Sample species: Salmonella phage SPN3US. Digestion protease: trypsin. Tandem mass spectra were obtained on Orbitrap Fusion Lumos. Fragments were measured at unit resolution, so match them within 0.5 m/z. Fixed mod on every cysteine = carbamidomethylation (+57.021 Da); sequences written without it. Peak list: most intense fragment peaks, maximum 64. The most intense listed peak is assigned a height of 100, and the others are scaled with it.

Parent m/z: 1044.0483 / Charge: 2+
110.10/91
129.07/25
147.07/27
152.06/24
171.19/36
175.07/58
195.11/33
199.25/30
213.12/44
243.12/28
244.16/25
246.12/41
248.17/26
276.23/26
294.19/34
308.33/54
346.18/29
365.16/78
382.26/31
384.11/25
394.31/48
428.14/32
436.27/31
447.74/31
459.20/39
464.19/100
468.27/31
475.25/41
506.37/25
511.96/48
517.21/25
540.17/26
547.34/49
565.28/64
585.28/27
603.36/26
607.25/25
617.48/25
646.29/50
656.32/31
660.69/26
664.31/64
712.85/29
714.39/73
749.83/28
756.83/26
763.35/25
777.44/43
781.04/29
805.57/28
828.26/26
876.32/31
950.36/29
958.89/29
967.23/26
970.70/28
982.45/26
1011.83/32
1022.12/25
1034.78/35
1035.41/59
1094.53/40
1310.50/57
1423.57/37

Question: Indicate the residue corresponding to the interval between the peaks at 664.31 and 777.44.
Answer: A residue mass of 113.08, that of leucine or isoleucine (L/I), matches the observed gap of 113.13.

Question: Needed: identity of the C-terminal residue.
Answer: The residue is arginine (R).

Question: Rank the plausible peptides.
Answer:
  LGHGVTVISESGINTYGQVR	99%

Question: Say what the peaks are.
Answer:
mz,ion
464.19,b5
110.10,immonium H
365.16,b4
664.31,b7
565.28,b6
175.07,y1
1310.50,y12
646.29,b7-18
547.34,b6-18
777.44,b8
1094.53,y10
459.20,y4
1423.57,y13
171.19,b2
1034.78,prec-18^2
436.27,a5
656.32,y12^2
950.36,y8
958.89,y18^2
712.85,y13^2
603.36,y11-18^2
384.11,y3-18

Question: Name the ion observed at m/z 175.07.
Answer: The identity of the m/z 175.07 peak is y1: the last residue (R), charge 1+.

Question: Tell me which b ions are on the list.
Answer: b2, b4, b5, b6, b7 and b8.

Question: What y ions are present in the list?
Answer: y1, y4, y8, y10, y12, y13 and y18.